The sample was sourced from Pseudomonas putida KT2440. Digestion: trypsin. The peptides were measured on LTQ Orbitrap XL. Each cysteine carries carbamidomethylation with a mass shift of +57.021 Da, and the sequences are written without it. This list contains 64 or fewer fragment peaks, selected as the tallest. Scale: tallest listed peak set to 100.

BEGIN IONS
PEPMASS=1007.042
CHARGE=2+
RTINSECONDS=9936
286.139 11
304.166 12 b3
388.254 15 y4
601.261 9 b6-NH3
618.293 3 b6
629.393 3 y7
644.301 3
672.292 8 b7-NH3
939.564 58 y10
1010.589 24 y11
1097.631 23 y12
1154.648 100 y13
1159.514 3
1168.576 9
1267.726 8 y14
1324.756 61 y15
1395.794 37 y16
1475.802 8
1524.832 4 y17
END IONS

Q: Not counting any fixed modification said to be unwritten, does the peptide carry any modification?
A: No modification to report.

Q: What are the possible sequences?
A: GVFANEAGLGSAPNVAAVAAVK
Est. probability: 99%

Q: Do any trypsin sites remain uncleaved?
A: No missed sites.

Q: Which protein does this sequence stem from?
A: Sodium/alanine symporter (PP_0496, Q88QJ5), residues 260 to 281.